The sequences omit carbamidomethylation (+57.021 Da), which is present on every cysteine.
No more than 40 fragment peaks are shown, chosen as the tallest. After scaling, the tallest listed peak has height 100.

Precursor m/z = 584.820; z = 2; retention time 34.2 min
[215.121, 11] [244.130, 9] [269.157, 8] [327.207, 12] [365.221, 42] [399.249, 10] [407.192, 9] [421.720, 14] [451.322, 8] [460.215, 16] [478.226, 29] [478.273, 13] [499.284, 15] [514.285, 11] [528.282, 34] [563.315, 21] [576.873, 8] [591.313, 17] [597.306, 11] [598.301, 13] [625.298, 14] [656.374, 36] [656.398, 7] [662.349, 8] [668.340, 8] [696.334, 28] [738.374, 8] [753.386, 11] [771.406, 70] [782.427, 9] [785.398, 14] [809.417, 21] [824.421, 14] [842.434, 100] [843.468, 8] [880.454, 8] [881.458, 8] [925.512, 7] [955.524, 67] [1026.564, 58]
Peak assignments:
365.221 → y3
528.282 → y4
656.374 → y5
771.406 → y6
842.434 → y7
421.720 → y7++
955.524 → y8
478.273 → y8++
1026.564 → y9
327.207 → b3
753.386 → y6-H2O
824.421 → y7-H2O
244.130 → DK internal
407.192 → DKY internal
Proposed peptide: (carb)-VALADKYFAK
P(correct): 90%
Mods: carbamylation on the N-terminus
Elemental formula: C55H85N13O15
Calculated monoisotopic mass: 1167.6288 Da
Bond coverage: 7 of 9
Protein: Small ribosomal subunit protein uS14 (rpsN, P0AG61)
Protein positions: 14-23
Protein's organism: Escherichia coli

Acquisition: Species in the dataset: Saccharomyces cerevisiae and Escherichia coli str. K-12 substr. W3110. The proteins had been digested by trypsin. Data acquired on Bruker Daltonics timsTOF series.